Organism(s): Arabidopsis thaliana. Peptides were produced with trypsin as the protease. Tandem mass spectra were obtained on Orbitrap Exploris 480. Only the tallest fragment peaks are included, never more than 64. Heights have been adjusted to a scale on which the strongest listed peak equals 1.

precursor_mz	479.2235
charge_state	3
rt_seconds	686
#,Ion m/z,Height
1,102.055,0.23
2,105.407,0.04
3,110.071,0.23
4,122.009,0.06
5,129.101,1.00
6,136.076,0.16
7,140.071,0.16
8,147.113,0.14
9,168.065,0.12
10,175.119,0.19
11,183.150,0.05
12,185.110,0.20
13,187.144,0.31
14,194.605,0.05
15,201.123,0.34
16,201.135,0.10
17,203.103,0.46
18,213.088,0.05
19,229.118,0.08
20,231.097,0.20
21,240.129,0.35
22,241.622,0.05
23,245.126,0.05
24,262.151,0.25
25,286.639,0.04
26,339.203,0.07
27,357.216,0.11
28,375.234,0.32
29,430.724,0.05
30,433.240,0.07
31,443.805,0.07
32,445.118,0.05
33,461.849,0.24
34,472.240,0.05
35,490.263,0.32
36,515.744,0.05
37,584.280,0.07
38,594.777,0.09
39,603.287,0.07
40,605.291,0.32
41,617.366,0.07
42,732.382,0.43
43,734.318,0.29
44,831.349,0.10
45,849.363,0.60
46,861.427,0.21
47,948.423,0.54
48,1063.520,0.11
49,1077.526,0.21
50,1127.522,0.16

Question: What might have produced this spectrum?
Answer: TEEKVDEDDLSR
Chance of being right: 0.99

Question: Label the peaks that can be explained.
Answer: 175.119 (y1) | 262.151 (y2) | 375.234 (y3) | 490.263 (y4) | 605.291 (y5) | 734.318 (y6) | 849.363 (y7) | 948.423 (y8) | 603.287 (y10++) | 231.097 (b2) | 245.126 (y2-NH3) | 831.349 (y7-H2O) | 594.777 (y10-NH3++) | 213.088 (b2-H2O) | 203.103 (a2) | 201.123 (int. LS) | 229.118 (int. DL) | 339.203 (int. EKV-H2O) | 357.216 (int. EKV) | 472.240 (int. EKVD) | 102.055 (immonium E)

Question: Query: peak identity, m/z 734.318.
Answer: m/z 734.318 is identified as y6, representing the last 6 residues (EDDLSR), charge 1+.

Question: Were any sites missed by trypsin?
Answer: 1 found, after K4.